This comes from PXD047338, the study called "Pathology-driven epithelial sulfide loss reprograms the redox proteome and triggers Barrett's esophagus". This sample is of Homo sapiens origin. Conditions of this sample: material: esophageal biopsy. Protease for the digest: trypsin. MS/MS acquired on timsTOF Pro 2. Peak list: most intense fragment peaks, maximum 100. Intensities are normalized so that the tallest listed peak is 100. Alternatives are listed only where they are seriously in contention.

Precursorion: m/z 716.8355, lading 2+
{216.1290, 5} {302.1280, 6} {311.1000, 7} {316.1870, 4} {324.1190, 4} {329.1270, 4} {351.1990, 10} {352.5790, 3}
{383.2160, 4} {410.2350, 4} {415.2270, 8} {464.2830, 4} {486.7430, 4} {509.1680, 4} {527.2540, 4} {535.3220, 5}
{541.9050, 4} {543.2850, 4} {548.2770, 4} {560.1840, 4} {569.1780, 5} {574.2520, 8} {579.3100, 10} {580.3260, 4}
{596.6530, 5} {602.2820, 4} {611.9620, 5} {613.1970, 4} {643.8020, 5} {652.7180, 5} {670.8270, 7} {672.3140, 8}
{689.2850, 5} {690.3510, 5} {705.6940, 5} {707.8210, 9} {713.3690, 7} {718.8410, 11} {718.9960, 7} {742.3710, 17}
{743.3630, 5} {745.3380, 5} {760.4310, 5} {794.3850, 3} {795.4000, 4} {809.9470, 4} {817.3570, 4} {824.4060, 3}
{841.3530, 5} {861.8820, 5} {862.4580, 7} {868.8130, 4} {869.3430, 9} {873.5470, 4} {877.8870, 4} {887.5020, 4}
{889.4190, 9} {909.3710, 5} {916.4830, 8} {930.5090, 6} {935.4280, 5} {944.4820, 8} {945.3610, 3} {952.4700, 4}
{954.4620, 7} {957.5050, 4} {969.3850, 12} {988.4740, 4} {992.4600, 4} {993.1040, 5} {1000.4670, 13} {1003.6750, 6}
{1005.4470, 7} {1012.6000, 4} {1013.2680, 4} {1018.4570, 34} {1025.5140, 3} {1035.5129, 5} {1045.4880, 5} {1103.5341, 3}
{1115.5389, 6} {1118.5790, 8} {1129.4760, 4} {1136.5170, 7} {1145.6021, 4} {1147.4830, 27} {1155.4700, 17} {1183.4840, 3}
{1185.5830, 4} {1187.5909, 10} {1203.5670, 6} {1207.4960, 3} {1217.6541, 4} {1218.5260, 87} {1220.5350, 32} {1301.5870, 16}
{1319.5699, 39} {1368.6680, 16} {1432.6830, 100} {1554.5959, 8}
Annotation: 1218.5260 = y10 | 1319.5699 = y11 | 1018.4570 = y8 | 1147.4830 = y9 | 742.3710 = y6 | 1301.5870 = y11-H2O | 969.3850 = b8 | 579.3100 = y5 | 351.1990 = y3 | 889.4190 = y7 | 707.8210 = precursor-H2O^2 | 574.2520 = y9^2 | 415.2270 = b4 | 1129.4760 = y9-H2O | 464.2830 = y4
Sequence: ITAEEM[Oxidation]YDIFGK
Probability: 99%
Formula: C64H97N13O22S | Calculated mass: 1431.6592 Da | Precursor mass error: -1.9 ppm | Cleavages seen: 9 of 11 | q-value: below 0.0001 | Source protein: Splicing factor 3B subunit 6 (SF3B6, Q9Y3B4) | Location: 30-41 | Organism: Homo sapiens | Precursor neutral mass: 1431.656 Da | Order taken from the database: F10-K12